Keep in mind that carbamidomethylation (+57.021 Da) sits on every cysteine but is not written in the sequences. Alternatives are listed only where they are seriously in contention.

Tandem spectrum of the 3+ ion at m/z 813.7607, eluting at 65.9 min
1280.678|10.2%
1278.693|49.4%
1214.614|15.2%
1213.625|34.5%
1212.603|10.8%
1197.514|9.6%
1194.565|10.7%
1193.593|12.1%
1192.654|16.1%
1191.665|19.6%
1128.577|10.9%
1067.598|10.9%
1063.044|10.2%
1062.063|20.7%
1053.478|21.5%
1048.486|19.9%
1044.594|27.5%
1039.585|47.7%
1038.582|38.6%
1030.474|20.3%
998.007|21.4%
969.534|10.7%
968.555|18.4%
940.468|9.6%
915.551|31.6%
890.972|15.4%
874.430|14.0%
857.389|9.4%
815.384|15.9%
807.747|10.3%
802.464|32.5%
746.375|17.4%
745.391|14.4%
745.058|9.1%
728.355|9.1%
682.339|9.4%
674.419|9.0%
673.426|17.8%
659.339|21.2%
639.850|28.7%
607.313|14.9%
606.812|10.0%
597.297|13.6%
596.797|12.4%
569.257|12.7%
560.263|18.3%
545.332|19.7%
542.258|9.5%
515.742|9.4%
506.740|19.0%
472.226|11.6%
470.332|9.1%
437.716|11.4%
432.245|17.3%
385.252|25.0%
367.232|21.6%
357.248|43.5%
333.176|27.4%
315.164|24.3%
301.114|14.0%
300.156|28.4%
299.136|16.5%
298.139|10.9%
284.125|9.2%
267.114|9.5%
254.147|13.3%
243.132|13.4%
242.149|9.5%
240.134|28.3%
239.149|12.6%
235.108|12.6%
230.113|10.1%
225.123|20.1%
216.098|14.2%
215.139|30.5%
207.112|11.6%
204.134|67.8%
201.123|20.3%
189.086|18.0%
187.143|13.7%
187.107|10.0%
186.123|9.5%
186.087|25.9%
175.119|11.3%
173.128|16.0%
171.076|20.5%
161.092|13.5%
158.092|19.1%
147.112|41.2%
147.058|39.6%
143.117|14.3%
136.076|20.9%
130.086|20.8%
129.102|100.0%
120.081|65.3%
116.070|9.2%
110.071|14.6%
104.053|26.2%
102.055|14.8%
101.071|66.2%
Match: STQKDVSQSSISFQ[Deamidated]IEKLVEGK [almost certain, 99%]
Monoisotopic mass: 2438.2540 Da
Precursor mass error: +2.5 ppm
Intensity explained: 56%
Cleavages seen: 19 of 21
Organism: Homo sapiens
Neutral mass: 2438.260 Da
Order not shown by the fragments: S1-T2
Peak annotations:
* 101.071 = imm. Q
* 102.055 = imm. E
* 120.081 = imm. F
* 129.102 = y1-H2O
* 130.086 = y1-NH3
* 147.112 = y1
* 161.092 = a2
* 171.076 = b2-H2O
* 173.128 = int SI-CO
* 186.123 = y2-H2O
* 187.107 = y2-NH3
* 189.086 = b2
* 201.123 = int SI
* 204.134 = y2
* 207.112 = int SF-CO
* 215.139 = int Q[Deamidated]I-CO
* 216.098 = int SQ
* 230.113 = int TQ
* 235.108 = int SF
* 243.132 = int Q[Deamidated]I
* 299.136 = b3-H2O
* 315.164 = y3-H2O
* 333.176 = y3
* 432.245 = y4
* 437.716 = b8++
* 472.226 = b9-H2O++
* 515.742 = b10-H2O++
* 542.258 = b5-H2O
* 545.332 = y5
* 560.263 = b5
* 639.850 = y11++
* 659.339 = b6
* 673.426 = y6
* 728.355 = b7-H2O
* 746.375 = b7
* 802.464 = y7
* 807.747 = precursor-H2O+++
* 857.389 = b8-NH3
* 874.430 = b8
* 890.972 = y16++
* 915.551 = y8
* 998.007 = y18++
* 1030.474 = b10-H2O
* 1044.594 = y9
* 1048.486 = b10
* 1062.063 = y19++
* 1191.665 = y10
* 1278.693 = y11

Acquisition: This sample is of Homo sapiens origin. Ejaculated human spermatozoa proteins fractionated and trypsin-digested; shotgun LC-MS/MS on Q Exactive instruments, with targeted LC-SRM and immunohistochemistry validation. Experimental condition: material: ejaculated spermatozoa. Proteolysis was carried out with trypsin. The fragmentation method was HCD.